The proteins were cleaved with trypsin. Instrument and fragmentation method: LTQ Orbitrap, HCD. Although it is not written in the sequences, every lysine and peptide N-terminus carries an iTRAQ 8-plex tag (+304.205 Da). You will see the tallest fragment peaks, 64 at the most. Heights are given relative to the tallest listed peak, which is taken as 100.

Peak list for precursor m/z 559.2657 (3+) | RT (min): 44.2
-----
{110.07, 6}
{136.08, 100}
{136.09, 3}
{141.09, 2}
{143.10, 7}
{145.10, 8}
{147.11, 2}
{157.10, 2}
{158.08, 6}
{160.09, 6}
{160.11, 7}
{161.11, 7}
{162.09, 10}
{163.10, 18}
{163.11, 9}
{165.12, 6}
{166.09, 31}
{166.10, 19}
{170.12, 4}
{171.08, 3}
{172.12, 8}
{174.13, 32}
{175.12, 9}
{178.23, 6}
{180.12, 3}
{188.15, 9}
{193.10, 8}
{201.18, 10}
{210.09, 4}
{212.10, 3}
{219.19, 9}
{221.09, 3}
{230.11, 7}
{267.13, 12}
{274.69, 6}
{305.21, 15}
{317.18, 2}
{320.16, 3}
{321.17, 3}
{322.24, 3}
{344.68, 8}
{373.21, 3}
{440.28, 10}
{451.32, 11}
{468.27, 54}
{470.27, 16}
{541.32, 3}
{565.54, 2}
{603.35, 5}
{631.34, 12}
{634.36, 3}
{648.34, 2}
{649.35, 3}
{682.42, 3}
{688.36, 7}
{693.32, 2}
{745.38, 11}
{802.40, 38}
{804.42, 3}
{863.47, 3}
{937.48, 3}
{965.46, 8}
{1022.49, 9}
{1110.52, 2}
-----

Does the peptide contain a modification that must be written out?
None to report.

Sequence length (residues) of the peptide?
The peptide has 13 residues.

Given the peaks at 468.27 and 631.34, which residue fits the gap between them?
It works out to 163.07, which fits tyrosine (Y) (residue mass 163.06).

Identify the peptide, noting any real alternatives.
{"YYGGGYGSTQATF": "99%"}

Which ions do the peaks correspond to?
immonium Y: 136.08
b1: 468.27
b5: 802.40
y1: 166.09
whole tag: 305.21
b2: 631.34
y2: 267.13
b4: 745.38
a1: 440.28
b7: 1022.49
int. YG-CO: 193.10
b6: 965.46
b3: 688.36
int. TQ: 230.11
a2: 603.35
y3-H2O: 320.16
int. YG: 221.09
int. TQ-H2O: 212.10
y7-H2O: 693.32

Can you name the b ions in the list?
b1, b2, b3, b4, b5, b6 and b7.